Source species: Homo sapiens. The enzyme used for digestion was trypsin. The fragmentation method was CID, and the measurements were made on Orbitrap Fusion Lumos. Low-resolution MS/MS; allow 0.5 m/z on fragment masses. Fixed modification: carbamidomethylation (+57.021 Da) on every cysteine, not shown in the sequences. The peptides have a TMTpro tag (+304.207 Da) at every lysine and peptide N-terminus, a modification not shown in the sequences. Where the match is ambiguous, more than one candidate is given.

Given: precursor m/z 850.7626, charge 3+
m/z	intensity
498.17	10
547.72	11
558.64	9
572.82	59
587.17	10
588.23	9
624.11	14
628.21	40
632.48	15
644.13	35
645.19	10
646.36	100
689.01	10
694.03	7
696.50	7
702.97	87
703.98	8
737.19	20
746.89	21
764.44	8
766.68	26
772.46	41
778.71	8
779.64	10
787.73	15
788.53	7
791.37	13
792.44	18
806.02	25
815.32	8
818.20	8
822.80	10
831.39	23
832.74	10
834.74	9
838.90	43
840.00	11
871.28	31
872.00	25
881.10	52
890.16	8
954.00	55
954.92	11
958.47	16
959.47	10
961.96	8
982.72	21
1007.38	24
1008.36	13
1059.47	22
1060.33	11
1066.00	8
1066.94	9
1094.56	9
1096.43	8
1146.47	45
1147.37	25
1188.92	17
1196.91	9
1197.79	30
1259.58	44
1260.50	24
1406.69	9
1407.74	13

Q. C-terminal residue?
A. That is arginine (R).

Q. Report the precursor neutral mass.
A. By the relation M = (m/z − 1.00728) × 3, M is 2549.266 Da.

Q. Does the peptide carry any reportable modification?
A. No, nothing to report.

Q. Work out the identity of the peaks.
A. b8^2 (572.82) | y4 (587.17) | b3 (624.11) | y5 (644.13) | y5 M+1 (645.19) | b9^2 (646.36) | b10-18^2 (694.03) | b10^2 (702.97) | a5 (764.44) | y13^2 or y6 (772.46) | b5 (792.44) | b13-18^2 (831.39) | y7 (871.28) | b14-18^2 (881.10) | b14^2 (890.16) | b15^2 (954.00) | y8 (958.47) | y8 M+1 (959.47) | b16^2 (982.72) | b7 (1007.38) | b7 M+1 (1008.36) | y9 (1059.47) | y9 M+1 (1060.33) | y19^2 (1066.00) | y10 (1146.47) | y10 M+1 (1147.37) | b19^2 (1188.92) | y11 (1259.58) | y11 M+1 (1260.50) | y12 (1406.69)

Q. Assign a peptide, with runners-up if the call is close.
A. DFGPASQHFLSTSVQGPWER
Reliability: 99%
Other candidates: none in contention